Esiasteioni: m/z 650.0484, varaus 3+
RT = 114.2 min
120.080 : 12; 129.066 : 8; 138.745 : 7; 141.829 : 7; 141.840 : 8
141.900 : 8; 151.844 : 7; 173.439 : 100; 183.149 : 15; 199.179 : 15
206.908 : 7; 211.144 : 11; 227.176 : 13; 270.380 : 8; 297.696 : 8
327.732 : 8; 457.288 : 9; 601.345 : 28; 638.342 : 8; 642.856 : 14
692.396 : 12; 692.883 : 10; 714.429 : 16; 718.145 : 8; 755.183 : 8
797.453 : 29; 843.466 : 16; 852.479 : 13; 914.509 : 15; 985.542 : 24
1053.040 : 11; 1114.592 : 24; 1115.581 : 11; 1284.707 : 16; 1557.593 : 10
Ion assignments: internal PL-CO at 183.149; a2+ at 199.179; internal PL at 211.144; b2+ at 227.176; y4+ at 457.288; y6+ at 601.345; y13++ at 642.856; y14++ at 692.396; y7+ at 714.429; y16++ at 797.453; y8+ at 843.466; y17-H2O++ at 852.479; y9+ at 914.509; y10+ at 985.542; y11+ at 1114.592; y13+ at 1284.707
Best match: LLQPLVGLEAAELGSPGKR
How sure: 0.99
PTMs: none | Molecular formula: C87H150N24O26 | Calculated monoisotopic mass: 1947.1153 Da | Error: +4.1 ppm | Intensity explained: 52% | Backbone bonds with an ion: 11 of 18 | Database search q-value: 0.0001 | Residues the ladder does not order: P4-L5, G7-L8, G14-S15, P16-R19

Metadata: Species of origin: Mus musculus. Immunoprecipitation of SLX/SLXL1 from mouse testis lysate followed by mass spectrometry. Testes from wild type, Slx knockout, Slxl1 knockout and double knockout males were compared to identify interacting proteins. Recorded for this sample: material: testis lysate; treatment: SLX/SLXL1 antibody immunoprecipitation. For digestion, trypsin was used. Fragmented using HCD.